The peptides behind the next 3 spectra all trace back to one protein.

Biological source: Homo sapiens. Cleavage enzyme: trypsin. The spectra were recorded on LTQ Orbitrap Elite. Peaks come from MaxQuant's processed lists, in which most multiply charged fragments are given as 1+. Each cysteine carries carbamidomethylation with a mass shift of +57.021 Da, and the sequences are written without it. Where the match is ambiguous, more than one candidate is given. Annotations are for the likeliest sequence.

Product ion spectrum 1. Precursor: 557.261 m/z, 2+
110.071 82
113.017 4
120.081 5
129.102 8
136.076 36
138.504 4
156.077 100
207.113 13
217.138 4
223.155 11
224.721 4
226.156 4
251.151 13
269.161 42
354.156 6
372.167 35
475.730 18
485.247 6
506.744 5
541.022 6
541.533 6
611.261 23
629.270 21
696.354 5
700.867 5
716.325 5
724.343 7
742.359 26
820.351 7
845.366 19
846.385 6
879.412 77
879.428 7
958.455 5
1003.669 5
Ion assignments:
y1 +H: 156.077
y2 +L: 269.161
y5 +NMD: 629.270
y6 +L: 742.359
y7 +H: 879.412
y8++ +A: 475.730
b3 +YAH: 372.167
b4 +L: 485.247
b7 +NMD: 845.366
b8 +L: 958.455
y2-H2O: 251.151
y5-H2O: 611.261
y6-H2O: 724.343
b3-H2O: 354.156
a2: 207.113
immonium H: 110.071
immonium Y: 136.076
Best match: YAHLNMDLH - 99%

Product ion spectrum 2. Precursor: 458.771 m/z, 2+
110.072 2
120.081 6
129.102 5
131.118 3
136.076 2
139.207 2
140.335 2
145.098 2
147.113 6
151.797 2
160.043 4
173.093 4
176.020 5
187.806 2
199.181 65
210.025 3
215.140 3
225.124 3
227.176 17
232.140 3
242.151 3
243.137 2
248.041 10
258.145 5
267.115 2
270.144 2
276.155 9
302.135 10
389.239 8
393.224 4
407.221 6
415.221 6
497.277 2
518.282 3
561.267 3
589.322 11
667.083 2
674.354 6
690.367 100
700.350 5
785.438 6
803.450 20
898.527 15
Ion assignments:
y1 +K: 147.113
y2 +E: 276.155
y3 +I: 389.239
y4 +E: 518.282
y5 +A: 589.322
y6 +T: 690.367
y7 +L: 803.450
b2 +LL: 227.176
y1-H2O: 129.102
y2-H2O: 258.145
y7-H2O: 785.438
y7-H2O++: 393.224
a2: 199.181
internal TA-CO: 145.098
internal TA: 173.093
internal LT: 215.140
internal TAE: 302.135
internal LTAE: 415.221
Best match: LLTAEIEK - 99%

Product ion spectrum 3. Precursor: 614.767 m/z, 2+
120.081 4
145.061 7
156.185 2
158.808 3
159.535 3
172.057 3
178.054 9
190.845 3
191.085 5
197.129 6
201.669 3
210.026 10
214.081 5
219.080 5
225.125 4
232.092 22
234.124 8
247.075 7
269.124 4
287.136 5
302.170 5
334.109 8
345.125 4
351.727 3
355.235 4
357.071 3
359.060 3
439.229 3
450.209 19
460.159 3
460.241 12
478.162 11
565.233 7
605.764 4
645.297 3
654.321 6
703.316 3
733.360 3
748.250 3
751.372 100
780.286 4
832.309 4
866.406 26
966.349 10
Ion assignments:
y3 +PSV: 302.170
y4 +H: 439.229
y7 +SGA: 654.321
y8 +P: 751.372
y9 +D: 866.406
b2 +SG: 145.061
b3 +S: 232.092
b5 +MD: 478.162
y8-H2O: 733.360
b3-H2O: 214.081
b4-H2O: 345.125
precursor-H2O++: 605.764
internal SM-CO: 191.085
internal SM: 219.080
internal MD: 247.075
internal SMD: 334.109
internal PSGAH: 450.209
Best match: SGSMDPSGAHPSV - 99%

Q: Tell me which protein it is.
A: KH domain-containing, RNA-binding, signal transduction-associated protein 1 (KHDRBS1, Q07666).

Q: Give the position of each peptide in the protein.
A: SGSMDPSGAHPSV (18-30), LLTAEIEK (124-131), YAHLNMDLH (220-228).

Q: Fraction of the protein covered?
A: Coverage by residue: 30 of 443 (7%).